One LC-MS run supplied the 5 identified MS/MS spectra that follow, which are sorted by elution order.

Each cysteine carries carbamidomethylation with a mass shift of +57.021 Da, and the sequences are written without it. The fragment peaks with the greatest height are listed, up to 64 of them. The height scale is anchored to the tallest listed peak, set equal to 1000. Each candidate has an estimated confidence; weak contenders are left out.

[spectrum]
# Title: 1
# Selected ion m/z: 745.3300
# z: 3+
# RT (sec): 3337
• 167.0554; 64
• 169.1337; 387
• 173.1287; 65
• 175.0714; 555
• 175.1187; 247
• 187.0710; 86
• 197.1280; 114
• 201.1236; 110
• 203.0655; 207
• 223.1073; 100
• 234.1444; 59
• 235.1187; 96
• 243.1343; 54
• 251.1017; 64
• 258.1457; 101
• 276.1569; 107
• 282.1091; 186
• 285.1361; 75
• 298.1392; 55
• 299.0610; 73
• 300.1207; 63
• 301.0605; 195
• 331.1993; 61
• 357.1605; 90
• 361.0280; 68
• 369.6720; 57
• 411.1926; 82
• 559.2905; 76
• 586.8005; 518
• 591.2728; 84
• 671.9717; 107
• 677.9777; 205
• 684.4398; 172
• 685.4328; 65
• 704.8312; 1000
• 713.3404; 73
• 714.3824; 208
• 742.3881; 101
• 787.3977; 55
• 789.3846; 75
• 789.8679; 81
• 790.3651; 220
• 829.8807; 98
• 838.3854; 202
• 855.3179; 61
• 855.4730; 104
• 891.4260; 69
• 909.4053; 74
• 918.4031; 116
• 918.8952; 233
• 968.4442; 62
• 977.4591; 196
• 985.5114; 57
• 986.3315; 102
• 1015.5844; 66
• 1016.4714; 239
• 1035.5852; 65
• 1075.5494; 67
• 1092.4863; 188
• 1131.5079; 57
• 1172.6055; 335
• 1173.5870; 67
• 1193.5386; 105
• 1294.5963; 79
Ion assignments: {"276.1569": "y2 +EK", "977.4591": "y9", "1092.4863": "y10 +N(deam)", "1193.5386": "y11 +T", "838.3854": "y15 2+", "918.4031": "y16 2+ +C", "1016.4714": "y18 2+ +PV", "677.9777": "y18 3+", "203.0655": "b2 +DS", "300.1207": "b3 +P", "258.1457": "y2-H2O", "829.8807": "y15-NH3 2+", "909.4053": "y16-H2O 2+", "282.1091": "b3-H2O", "175.0714": "a2", "357.1605": "internal PVC", "591.2728": "internal PVCPH"}
Shortlist:
1. DSPVCPHFTTN(deam)GNENSSIEK (prob. 99%)
Modifications: deamidation on N11; Molecular formula: C92H140N26O37S; Precursor error: +3.9 ppm; Measured neutral mass: 2232.968 Da

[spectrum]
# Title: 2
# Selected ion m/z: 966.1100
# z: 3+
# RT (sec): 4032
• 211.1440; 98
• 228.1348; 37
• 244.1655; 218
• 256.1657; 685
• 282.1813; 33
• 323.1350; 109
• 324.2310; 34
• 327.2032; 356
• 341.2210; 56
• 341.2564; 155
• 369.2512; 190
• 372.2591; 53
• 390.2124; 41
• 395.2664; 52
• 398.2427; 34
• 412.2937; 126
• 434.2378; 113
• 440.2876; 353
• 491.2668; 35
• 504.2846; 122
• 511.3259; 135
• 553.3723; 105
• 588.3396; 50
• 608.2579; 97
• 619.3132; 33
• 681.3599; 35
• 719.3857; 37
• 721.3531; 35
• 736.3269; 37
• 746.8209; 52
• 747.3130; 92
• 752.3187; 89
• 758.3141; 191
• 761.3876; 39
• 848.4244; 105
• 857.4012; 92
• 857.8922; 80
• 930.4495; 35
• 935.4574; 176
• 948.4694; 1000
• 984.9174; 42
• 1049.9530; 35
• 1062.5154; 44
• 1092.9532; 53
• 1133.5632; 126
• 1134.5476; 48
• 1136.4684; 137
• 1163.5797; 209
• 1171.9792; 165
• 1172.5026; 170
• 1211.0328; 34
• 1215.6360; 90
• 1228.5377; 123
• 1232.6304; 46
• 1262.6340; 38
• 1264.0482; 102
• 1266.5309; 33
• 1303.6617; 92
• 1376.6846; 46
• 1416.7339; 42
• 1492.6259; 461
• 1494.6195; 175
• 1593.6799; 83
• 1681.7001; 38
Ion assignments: {"244.1655": "y2 +PK", "372.2591": "y3 +K", "588.3396": "y5 +SE", "719.3857": "y6 +M", "848.4244": "y7 +E", "1266.5309": "y10 +ECE", "1492.6259": "y12 +PE", "746.8209": "y12 2+", "1593.6799": "y13 +T", "984.9174": "y17 2+", "1092.9532": "y19 2+ +SE", "1136.4684": "y20 2+ +S", "1171.9792": "y21 2+ +A", "1228.5377": "y22 2+ +L", "1264.0482": "y23 2+ +A", "256.1657": "b3 +LAA", "369.2512": "b4 +L", "440.2876": "b5 +A", "553.3723": "b6 +L", "1215.6360": "b13", "341.2564": "a4", "412.2937": "a5", "327.2032": "internal AALA"}
Shortlist:
1. LAALALASSENSSSTPEECEEMSEKPK isolated at M+1 (prob. 90%)
Modifications: only the fixed ones; Molecular formula: C118H195N31O49S2; Measured neutral mass: 2895.308 Da (M+1 peak)

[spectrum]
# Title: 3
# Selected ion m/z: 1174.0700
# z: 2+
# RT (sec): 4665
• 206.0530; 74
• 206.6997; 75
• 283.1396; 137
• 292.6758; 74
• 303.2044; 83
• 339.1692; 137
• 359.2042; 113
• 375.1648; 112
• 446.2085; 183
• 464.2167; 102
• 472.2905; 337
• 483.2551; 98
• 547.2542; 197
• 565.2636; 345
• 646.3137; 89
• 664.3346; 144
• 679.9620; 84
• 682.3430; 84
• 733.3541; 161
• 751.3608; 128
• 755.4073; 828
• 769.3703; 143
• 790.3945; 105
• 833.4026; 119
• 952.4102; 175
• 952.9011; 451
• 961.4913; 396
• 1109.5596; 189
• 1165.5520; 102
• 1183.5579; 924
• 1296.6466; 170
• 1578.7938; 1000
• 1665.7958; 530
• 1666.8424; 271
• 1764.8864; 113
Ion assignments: {"359.2042": "y3 +SPR", "472.2905": "y4 +L", "755.4073": "y7 +PAD", "1183.5579": "y11", "1296.6466": "y12 +I", "1578.7938": "y15 +PGQ", "1665.7958": "y16 +S", "833.4026": "y16 2+", "1764.8864": "y17 +V", "1109.5596": "y22 2+", "682.3430": "b7", "769.3703": "b8 +S", "464.2167": "b5-H2O", "565.2636": "b6-H2O", "664.3346": "b7-H2O", "751.3608": "b8-H2O", "1165.5520": "parent-NH3 2+", "283.1396": "internal PGQ"}
Shortlist:
1. EPPSATVSPGQIPESDPADLSPR (prob. 90%)
Modifications: none; Molecular formula: C100H159N27O38; Precursor error: -3.6 ppm; Measured neutral mass: 2346.125 Da

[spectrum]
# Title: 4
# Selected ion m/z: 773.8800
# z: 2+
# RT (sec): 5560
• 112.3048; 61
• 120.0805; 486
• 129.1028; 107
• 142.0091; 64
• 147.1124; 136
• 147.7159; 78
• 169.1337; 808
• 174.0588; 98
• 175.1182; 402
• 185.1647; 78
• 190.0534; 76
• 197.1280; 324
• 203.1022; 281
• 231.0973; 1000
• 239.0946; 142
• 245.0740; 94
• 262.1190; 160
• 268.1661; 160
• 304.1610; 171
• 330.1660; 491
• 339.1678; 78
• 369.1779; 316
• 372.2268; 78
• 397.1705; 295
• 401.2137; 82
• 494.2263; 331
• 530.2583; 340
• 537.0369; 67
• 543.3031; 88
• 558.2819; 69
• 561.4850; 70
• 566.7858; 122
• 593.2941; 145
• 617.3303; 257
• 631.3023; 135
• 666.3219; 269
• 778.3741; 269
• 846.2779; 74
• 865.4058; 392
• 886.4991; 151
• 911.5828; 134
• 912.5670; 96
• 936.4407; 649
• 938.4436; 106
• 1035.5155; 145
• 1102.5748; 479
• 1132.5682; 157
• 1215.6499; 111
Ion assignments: {"175.1182": "y1 +R", "304.1610": "y2 +E", "530.2583": "y4 +PE", "631.3023": "y5 +T", "778.3741": "y6 +F", "865.4058": "y7 +S", "936.4407": "y8 +A", "1035.5155": "y9 +V", "1132.5682": "y10 +P", "566.7858": "y10 2+", "558.2819": "y10-NH3 2+", "397.1705": "b4-NH3", "494.2263": "b5-NH3", "593.2941": "b6-NH3", "268.1661": "internal PVA", "120.0805": "imm. F"}
Shortlist:
1. QGDLPVASFTPEER isolated at M+1 (prob. 90%)
Modifications: none; Molecular formula: C67H104N18O24; Measured neutral mass: 1545.745 Da (M+1 peak)

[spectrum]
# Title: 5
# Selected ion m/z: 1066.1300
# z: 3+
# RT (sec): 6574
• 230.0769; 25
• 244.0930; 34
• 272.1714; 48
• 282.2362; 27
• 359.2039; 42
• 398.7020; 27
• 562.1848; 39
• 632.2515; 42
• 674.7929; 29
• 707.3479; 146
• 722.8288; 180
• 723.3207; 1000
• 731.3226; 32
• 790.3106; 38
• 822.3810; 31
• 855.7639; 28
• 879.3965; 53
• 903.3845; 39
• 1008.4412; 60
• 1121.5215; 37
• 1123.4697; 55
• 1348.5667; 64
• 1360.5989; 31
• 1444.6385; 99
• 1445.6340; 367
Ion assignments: {"272.1714": "y2 +PR", "359.2039": "y3 +S", "707.3479": "y6 +SFN", "822.3810": "y7 +N(deam)", "879.3965": "y8 +G", "1008.4412": "y9 +E", "1123.4697": "y10 +D", "1348.5667": "y12 +PQ", "674.7929": "y12 2+", "1445.6340": "y13 +P", "723.3207": "y13 2+", "230.0769": "b2 +DN", "562.1848": "b5-NH3", "903.3845": "b8-NH3", "244.0930": "internal NE"}
Shortlist:
1. DNSDFDLLTVSETANEPPQDEGN(deam)SFNSPR (prob. 90%)
Modifications: deamidation on N23; Molecular formula: C133H198N36O56; Precursor error: -2.2 ppm; Measured neutral mass: 3195.368 Da

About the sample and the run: The analysed material came from Homo sapiens. This study profiles the proteome of human erythropoiesis using erythroid cells cultured from umbilical cord blood, following protein expression across successive stages of erythroid differentiation with label-free quantification. This dataset is one of four experiments. Each culture day was fractionated into four SCX fractions and injected on a Q Exactive, some fractions more than once. Experimental condition: material: erythroid cells differentiated from umbilical cord blood; fraction: SCX fraction 2; method: label-free, Q Exactive. The protease used was trypsin. Acquired with HCD fragmentation.